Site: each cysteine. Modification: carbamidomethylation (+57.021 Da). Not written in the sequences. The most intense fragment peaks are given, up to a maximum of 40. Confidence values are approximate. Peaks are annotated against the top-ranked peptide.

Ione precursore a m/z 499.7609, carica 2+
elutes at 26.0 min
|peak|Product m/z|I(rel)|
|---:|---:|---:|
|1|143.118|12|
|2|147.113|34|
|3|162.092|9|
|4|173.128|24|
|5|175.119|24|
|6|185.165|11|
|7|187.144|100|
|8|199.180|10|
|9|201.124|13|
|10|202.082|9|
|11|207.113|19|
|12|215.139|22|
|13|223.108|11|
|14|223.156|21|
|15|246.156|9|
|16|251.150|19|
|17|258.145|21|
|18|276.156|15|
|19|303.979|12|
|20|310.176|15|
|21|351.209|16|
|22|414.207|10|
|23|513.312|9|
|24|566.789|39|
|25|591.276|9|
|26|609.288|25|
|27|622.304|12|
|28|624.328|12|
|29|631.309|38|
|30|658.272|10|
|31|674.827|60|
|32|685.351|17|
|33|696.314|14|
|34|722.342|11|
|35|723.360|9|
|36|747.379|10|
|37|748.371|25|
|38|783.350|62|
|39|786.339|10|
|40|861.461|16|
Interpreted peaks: 147.113: y1; 223.156: a2; 251.150: b2; 258.145: y2-H2O; 276.156: y2; 723.360: b6; 748.371: y6; 861.461: y7
Top hit: HLELTEEK (0.98)
Formula: C43H71N11O16 | Mass error: -0.8 ppm | Share of listed intensity explained: 19% | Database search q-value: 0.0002 | Organism: Bos taurus | Precursor neutral mass: 997.507 Da | Residues the ladder does not order: E3-E6

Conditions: Taxon: Bos taurus. The sample: material: testes parenchyma. Cleavage enzyme: trypsin. Spectra were recorded on Q Exactive using HCD fragmentation.